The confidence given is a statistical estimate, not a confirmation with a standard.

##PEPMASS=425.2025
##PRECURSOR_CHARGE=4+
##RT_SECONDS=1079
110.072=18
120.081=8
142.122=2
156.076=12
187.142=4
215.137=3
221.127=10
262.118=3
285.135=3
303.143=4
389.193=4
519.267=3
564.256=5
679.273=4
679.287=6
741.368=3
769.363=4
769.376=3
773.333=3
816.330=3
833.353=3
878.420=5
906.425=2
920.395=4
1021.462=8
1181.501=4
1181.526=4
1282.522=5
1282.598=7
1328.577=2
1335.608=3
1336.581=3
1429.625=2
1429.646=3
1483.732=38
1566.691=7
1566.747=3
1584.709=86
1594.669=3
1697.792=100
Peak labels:
| m/z | ion |
|---|---|
| 110.072 | immonium H |
| 120.081 | immonium F |
| 156.076 | y1 |
| 187.142 | a2 |
| 215.137 | b2 |
| 262.118 | int FN |
| 285.135 | y2-H2O |
| 303.143 | y2 |
| 389.193 | b6-H2O++ |
| 519.267 | int TFNR |
| 564.256 | y4 |
| 679.287 | y5 |
| 816.330 | y6 |
| 1336.581 | y10 |
| 1566.691 | y12-H2O |
| 1584.709 | y12 |
| 1697.792 | p |
Suggested sequence: ITFNRYSHDFNFH
Probability: 0.90
Monoisotopic mass: 1696.7746 Da
Error: +3.7 ppm
Cleavages seen: 8 of 12
Observed mass: 1696.781 Da
Order taken from the database: N4-S7, F10-N11

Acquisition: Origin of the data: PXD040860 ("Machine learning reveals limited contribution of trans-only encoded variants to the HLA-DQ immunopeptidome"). The sample derives from Homo sapiens. Experimental condition: run type: fraction series; strain: IHW09063; material: HLA-homozygous B lymphoblastoid cells; medium: RPMI with 15% fetal bovine serum and sodium pyruvate; extract: HLA-DQ-bound peptides (SPVL3 antibody affinity eluate); fraction: RP-HPLC fraction 21. A protease was not used on the sample before the peptides were measured. Analysis was carried out on TripleTOF 5600.